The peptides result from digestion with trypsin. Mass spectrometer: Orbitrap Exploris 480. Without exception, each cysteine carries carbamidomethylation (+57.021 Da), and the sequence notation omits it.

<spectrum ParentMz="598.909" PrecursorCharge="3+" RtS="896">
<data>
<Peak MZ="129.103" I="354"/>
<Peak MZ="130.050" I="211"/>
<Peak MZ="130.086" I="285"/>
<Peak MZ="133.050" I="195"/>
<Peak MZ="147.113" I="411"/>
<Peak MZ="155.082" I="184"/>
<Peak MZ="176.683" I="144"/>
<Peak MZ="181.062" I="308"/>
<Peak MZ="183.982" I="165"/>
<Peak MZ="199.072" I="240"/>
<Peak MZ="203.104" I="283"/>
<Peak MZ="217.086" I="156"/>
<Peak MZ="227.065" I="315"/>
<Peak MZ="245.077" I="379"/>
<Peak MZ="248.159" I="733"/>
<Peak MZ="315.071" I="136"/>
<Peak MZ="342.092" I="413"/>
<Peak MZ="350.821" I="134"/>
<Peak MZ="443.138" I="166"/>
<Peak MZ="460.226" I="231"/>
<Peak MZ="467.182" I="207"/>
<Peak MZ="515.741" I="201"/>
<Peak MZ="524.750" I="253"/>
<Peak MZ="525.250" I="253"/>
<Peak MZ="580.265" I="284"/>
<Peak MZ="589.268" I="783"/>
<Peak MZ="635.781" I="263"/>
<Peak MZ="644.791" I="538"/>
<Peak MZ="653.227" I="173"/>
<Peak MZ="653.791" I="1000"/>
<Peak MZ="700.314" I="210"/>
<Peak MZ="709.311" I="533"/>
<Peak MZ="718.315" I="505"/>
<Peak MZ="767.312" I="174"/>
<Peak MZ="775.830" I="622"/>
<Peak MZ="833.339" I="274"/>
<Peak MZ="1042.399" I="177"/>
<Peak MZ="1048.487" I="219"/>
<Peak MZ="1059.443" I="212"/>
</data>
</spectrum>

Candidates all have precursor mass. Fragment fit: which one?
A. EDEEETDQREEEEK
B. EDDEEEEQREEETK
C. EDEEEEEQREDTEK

Answer: B

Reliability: 99%
Annotated peaks: 129.103 y1-H2O, 130.086 y1-NH3, 147.113 y1, 217.086 a2, 227.065 b2-H2O, 245.077 b2, 248.159 y2, 342.092 b3-H2O, 460.226 y7^2, 515.741 y8-H2O^2, 524.750 y8^2, 525.250 y8^2 isotope, 580.265 y9-H2O^2, 589.268 y9^2, 644.791 y10-H2O^2, 653.791 y10^2, 709.311 y11-H2O^2, 718.315 y11^2, 767.312 y12-NH3^2, 775.830 y12^2, 833.339 y13^2, 1048.487 y8